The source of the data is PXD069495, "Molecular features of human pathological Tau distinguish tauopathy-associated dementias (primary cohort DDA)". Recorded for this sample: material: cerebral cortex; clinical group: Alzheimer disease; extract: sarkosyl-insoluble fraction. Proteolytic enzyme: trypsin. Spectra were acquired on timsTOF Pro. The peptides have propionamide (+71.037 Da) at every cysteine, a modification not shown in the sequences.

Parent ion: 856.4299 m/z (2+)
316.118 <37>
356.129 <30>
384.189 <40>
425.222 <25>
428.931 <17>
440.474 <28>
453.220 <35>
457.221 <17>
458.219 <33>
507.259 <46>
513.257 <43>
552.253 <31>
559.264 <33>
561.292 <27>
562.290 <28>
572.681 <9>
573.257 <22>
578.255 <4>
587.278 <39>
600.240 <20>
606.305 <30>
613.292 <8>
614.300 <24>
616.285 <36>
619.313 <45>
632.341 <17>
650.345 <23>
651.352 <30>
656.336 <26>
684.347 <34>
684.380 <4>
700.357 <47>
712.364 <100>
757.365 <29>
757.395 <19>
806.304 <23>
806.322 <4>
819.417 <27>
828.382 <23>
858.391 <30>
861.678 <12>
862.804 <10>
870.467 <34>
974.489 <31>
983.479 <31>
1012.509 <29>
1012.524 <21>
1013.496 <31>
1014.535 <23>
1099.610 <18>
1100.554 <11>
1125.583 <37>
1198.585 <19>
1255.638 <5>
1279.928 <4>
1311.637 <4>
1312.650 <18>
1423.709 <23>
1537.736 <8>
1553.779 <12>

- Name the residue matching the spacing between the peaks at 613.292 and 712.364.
  Gap: 99.072 | Match: valine (V) | Residue mass: 99.068

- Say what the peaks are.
  y6 = 712.364; b7 = 700.357; y11-NH3^2 = 619.313; b6 = 587.278; y10 = 1125.583; b5 = 458.219; b10-NH3 = 983.479; b8 = 757.365; y9 = 1012.509; y12^2 = 656.336; y3 = 425.222; y14 = 1553.779; y5 = 613.292; b15 = 1537.736; y12 = 1311.637

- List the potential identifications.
  SALEGEIGKDVSTSYR
Estimated probability: 0.99